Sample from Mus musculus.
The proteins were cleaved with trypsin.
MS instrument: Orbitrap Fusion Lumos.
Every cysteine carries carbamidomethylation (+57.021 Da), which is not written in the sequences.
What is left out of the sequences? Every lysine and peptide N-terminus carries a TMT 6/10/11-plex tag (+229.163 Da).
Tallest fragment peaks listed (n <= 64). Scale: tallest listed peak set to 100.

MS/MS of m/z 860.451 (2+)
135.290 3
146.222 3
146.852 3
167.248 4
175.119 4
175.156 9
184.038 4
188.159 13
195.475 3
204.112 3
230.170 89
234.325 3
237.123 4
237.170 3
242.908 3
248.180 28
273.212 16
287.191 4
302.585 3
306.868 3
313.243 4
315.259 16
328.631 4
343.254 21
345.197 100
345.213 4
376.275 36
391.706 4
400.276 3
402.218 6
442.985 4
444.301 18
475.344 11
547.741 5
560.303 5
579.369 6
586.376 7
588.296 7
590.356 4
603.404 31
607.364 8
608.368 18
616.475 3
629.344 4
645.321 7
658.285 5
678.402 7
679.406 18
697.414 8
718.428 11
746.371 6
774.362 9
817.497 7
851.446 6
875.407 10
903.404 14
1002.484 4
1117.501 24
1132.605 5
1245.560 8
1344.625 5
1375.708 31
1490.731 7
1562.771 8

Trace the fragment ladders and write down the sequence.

Precursor neutral mass is 1718.887 Da (m/z 860.451, charge state 2+).

With water plus a proton (19.018) as the starting point, the y ladder from the C-terminus reads:
y1 376.275: +357.257 = K(+229.16)
y2 475.344: +99.069 = V
y3 603.404: +128.060 = Q
y4 718.428: +115.024 = D
y5 817.497: +99.069 = V
y 1132.605: +315.108 = a gap consistent with E + W
y 1375.708: +243.103 = a gap consistent with D + Q, or E + N, or G + W
From the final y ion to the full peptide (MH+): 344.19 = a mass that would fit D, after taking off the terminal +229.16

b fragments, read from the N-terminus, starting with one proton (1.007):
b1 345.197: +344.190 = a mass that would fit D, after taking off the terminal +229.16
b2 402.218: +57.021 = G
b3 588.296: +186.078 = W
b4 645.321: +57.025 = G
b5 774.362: +129.041 = E
b6 903.404: +129.042 = E
b8 1117.501: +214.097 = a gap consistent with D + V
b9 1245.560: +128.059 = Q
b10 1344.625: +99.065 = V
End of the b ladder to MH+ - H2O: 357.26 = K(+229.16)

That gives <344.190>GWGEEVDQVK; these steps do not settle the rest.

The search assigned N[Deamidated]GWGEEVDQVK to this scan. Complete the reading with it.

344.190: [TMT6plex]-N[Deamidated], 344.190 by calculation
Its calculated mass is 1718.888 Da, and the precursor gives 1718.887.

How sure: confident
Peak identities:
376.275  y_1
475.344  y_2
603.404  y_3
718.428  y_4
817.497  y_5
1132.605  y_8
1375.708  y_10
345.197  b_1
402.218  b_2
588.296  b_3
645.321  b_4
774.362  b_5
903.404  b_6
1117.501  b_8
1245.560  b_9
1344.625  b_10
586.376  y_3-NH3
560.303  a_3
746.371  a_5
875.407  a_6
851.446  prec-H2O^2+
230.170  cleaved tag